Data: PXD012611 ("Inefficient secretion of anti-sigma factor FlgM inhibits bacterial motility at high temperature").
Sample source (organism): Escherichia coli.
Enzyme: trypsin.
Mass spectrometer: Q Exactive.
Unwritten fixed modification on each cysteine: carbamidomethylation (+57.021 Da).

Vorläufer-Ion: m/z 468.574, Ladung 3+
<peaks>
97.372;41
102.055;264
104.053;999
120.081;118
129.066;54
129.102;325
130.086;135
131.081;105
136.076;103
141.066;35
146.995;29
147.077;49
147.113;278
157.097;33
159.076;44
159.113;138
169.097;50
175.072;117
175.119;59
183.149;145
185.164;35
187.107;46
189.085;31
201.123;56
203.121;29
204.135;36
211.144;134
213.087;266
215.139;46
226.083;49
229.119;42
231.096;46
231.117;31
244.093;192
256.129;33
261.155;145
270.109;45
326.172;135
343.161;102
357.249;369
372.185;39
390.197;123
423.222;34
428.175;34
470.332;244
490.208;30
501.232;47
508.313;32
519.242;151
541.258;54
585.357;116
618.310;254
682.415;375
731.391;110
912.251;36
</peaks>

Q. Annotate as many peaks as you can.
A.
104.053 → imm(M)
682.415 → y6
357.249 → y3
129.102 → y1-H2O
147.113 → y1
213.087 → int(PD)
102.055 → imm(E)
470.332 → y4
244.093 → b3-H2O
183.149 → int(LP-CO)
159.113 → int(SV-CO)
130.086 → y1-NH3
326.172 → int(PDL)
211.144 → int(LP)
175.072 → b2
585.357 → y5
343.161 → b4-H2O
201.123 → int(VE-CO)
169.097 → int(SV-H2O)
147.077 → a2
231.096 → int(ET)
187.107 → int(SV)
229.119 → int(VE)
423.222 → int(PDLP)
490.208 → b5

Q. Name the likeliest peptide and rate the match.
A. {"SSSVETMPDLPLK": "confident, 99%"}
Probably co-isolated: ASEISALIVEEGGK, 3+, precursor 468.25. Ions: b2 159.076, y2 204.135, y3 261.155, y4 390.197, y5 519.242, y6 618.310, y7 731.391